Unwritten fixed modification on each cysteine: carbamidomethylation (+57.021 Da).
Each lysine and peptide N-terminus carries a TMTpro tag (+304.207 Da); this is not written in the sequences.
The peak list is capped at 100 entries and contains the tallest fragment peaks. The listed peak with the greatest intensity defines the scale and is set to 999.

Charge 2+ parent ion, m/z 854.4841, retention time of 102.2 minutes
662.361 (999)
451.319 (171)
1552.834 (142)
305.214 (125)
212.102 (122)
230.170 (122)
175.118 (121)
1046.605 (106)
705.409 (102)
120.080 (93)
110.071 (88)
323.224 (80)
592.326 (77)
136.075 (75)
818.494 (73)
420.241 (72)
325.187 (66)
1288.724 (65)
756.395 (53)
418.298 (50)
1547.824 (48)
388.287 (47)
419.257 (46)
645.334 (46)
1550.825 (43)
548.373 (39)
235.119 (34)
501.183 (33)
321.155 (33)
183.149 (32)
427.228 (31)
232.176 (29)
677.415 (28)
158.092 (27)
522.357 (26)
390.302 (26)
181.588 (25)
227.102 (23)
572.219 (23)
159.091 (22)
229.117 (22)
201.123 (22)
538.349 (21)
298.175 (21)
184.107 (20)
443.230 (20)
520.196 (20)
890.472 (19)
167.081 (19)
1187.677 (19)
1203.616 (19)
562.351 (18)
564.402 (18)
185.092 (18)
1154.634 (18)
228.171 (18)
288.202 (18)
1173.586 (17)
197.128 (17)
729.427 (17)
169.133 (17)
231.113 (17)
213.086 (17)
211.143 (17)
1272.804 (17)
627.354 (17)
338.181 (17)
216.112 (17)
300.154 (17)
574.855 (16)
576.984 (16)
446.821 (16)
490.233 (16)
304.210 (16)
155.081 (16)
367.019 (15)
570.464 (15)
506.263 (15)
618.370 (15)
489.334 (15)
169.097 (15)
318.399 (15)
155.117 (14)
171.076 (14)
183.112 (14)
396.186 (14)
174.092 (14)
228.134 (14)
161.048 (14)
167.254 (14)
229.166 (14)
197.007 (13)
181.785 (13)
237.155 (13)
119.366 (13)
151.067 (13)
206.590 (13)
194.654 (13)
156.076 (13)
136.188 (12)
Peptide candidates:
1. DTALLLDPNIYR, 0.99
Elemental formula: C71[13C]7H127N17[15N]2O23
Precursor error: +0.5 ppm
Intensity explained: 52%
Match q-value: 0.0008
From protein: Zinc finger protein AEBP2 (Aebp2, Q9Z248)
Taxon: Mus musculus
Neutral mass: 1706.954 Da
Peak annotations: [(136.075, "Y immonium"), (158.092, "y1-NH3"), (175.118, "y1"), (184.107, "int(PN-CO)"), (185.092, "int(DP-CO)"), (201.123, "int(LD-CO)"), (212.102, "int(PN)"), (213.086, "int(DP)"), (228.134, "int(NI)"), (229.117, "int(LD)"), (305.214, "cleaved tag"), (321.155, "y2-NH3"), (325.187, "int(PNI)"), (338.181, "y2"), (420.241, "b1"), (592.326, "b3"), (645.334, "y5-NH3"), (662.361, "y5"), (677.415, "a4"), (705.409, "b4"), (818.494, "b5"), (890.472, "y7"), (1046.605, "b7"), (1187.677, "y10"), (1288.724, "y11")]

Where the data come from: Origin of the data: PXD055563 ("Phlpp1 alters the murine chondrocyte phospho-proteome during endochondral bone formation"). Source species: Mus musculus. Sample conditions: material: chondrocytes; extract: total protein (unenriched); fraction: 05. The proteins were cleaved with trypsin. Mass spectrometer: Orbitrap Fusion Lumos.